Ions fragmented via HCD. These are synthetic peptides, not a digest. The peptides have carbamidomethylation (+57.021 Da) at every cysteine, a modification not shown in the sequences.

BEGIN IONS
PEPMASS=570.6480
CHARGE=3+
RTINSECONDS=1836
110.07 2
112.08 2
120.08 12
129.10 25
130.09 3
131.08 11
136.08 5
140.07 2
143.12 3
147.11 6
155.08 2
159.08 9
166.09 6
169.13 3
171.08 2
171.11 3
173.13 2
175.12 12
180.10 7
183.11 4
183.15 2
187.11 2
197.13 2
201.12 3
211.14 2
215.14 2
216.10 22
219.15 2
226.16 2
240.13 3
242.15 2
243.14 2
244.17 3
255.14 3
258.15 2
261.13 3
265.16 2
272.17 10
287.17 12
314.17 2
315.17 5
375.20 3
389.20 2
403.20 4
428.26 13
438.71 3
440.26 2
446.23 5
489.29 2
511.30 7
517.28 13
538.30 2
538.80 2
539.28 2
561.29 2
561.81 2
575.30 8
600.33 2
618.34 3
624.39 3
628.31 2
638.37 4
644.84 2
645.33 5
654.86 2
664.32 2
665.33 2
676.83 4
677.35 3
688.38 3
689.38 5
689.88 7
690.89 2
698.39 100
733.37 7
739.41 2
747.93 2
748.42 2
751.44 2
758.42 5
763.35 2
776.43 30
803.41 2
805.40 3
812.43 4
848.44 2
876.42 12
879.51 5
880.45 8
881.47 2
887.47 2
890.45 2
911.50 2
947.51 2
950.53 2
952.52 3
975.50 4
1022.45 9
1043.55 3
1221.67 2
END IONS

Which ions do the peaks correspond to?
  175.12 y1
  375.20 y3
  446.23 y4
  517.28 y5
  645.33 y6
  758.42 y7
  887.47 y8
  1043.55 y10
  600.33 y11^2+
  698.39 y13^2+
  747.93 y14^2+
  776.43 y15^2+
  159.08 b2
  216.10 b3
  315.17 b4
  952.52 b10
  628.31 y6-NH3
  314.17 y6-H2O^2+
  689.38 y13-H2O^2+
  689.88 y13-NH3^2+
  739.41 y14-NH3^2+
  131.08 a2
  287.17 a4
  169.13 int(VP-CO)
  197.13 int(VP)
  215.14 int(EL-CO)
  242.15 int(LQ)
  243.14 int(EL)
  638.37 int(PVRGVE)

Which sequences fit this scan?
SAGVPVRGVELQAAAER - 0.99

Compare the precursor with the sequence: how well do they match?
Referenced to the computed m/z of 570.6480, the error is +0.1 ppm.